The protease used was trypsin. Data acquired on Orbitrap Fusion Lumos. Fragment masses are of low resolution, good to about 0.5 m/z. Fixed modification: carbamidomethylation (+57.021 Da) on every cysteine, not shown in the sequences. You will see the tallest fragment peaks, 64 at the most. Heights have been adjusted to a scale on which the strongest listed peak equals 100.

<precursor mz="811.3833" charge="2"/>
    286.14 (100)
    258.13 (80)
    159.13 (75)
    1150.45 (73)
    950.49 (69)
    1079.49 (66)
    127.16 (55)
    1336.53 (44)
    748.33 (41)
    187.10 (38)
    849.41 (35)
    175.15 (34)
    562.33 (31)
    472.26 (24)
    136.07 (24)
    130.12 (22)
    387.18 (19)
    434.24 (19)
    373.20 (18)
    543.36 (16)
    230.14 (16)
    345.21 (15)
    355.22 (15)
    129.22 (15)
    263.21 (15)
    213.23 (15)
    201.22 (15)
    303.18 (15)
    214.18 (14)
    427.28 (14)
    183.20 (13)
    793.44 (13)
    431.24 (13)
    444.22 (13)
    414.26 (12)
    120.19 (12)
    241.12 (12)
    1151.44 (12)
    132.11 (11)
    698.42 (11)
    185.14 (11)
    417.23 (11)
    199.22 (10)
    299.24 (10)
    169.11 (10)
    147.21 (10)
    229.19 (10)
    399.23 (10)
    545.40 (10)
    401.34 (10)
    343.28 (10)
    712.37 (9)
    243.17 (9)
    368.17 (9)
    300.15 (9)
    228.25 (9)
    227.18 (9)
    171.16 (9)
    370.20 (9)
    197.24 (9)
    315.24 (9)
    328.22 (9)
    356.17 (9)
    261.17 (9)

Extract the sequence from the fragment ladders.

The precursor, m/z 811.3833 with charge state 2+, has neutral mass 1620.752 Da.

The y-ion series, read from the C-terminus, with a start of 19.018 (water plus a proton):
y1 175.15: +156.13 = R
y2 303.18: +128.03 = K/Q
y3 434.24: +131.06 = M
y4 562.33: +128.09 = K/Q
y5 748.33: +186.00 = W
y6 849.41: +101.08 = T
y7 950.49: +101.08 = T
y8 1079.49: +129.00 = E
y9 1150.45: +70.96 = A
y10 1336.53: +186.08 = W
From the last y ion up to MH+: 285.23 = perhaps E + R, or V + W (order unknown)

b-ion ladder, read starting at the N-terminus, from a single proton (1.007):
b2 286.14: +285.13 = perhaps E + R, or V + W (order unknown)
b3 472.26: +186.12 = W
b4 543.36: +71.10 = A

Reading, N- to C-terminus: [285.13]WAETTW(K/Q)M(K/Q)R (unresolved stretches are given as masses).

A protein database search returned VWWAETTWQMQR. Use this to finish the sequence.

Gap 285.13 -> VW (285.148)
The whole peptide comes to 1620.751 Da, against 1620.752 measured.

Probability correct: 0.99
Marked peaks:
imm W 159.13
y1 175.15
a2 258.13
b2 286.14
y2 303.18
y3-NH3 417.23
y3 434.24
a3 444.22
b3 472.26
b4 543.36
y4 562.33
y5 748.33
y6 849.41
y7 950.49
y8 1079.49
y9 1150.45
y9 iso1 1151.44
y10 1336.53